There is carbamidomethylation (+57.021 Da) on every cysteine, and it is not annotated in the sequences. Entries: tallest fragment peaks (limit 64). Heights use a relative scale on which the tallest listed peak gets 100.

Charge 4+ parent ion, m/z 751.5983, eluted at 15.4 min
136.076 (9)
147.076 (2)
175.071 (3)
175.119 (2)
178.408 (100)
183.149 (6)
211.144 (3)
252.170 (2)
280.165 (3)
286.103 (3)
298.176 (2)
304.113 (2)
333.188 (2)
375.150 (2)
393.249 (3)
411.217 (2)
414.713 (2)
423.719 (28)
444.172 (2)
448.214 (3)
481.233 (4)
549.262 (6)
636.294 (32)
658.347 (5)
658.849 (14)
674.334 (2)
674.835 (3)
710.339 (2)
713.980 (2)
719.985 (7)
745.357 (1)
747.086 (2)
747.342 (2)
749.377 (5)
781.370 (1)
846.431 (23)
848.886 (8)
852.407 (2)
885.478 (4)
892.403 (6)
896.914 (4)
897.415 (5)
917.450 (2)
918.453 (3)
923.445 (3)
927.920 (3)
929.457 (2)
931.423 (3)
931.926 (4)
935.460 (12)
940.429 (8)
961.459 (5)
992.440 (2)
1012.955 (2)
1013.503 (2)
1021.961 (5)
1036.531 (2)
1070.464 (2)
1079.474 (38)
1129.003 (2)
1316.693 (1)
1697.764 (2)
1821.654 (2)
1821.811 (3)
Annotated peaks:
136.076: immonium Y
147.076: a2
175.071: b2
175.119: y1
183.149: int. PL-CO
211.144: int. PL
280.165: int. SPL-H2O
286.103: b3-H2O
298.176: int. SPL
304.113: b3
333.188: y3
375.150: b4
414.713: y8-H2O²⁺
423.719: y8²⁺
444.172: b5-H2O
448.214: y4
481.233: y9²⁺
549.262: y5
636.294: y6
719.985: b22³⁺
747.342: precursor-NH3⁴⁺
749.377: y7
846.431: y8
896.914: b19²⁺
897.415: b19²⁺ 13C
931.423: b20-H2O²⁺
931.926: b20-H2O²⁺ 13C
940.429: b20²⁺
961.459: y9
1012.955: b21-H2O²⁺
1013.503: b11
1021.961: b21²⁺
1070.464: b22-H2O²⁺
1079.474: b22²⁺
Proposed peptide: SSEASPLGAGRPHNASSADSYDPISTDASR
Chance of being right: 90%
Other possibilities: none close
Modified residues: none; Molecular formula: C122H191N39O50; Mass error: +1.3 ppm; Backbone bonds with an ion: 14 of 29; Protein match: Zinc finger protein GLI2 (GLI2, P10070); Protein positions: 835-864; Species: Homo sapiens

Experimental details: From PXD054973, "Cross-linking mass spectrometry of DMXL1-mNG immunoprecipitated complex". The sample under study is from Homo sapiens. Sample details: strain: U2OS; material: cells; genotype: DMXL1-mNeonGreen tagged; extract: anti-mNeonGreen immunoprecipitate, DSSO cross-linked peptides. Digestion of the proteins employed trypsin. Precursors were fragmented using HCD; instrument: Orbitrap Fusion Lumos.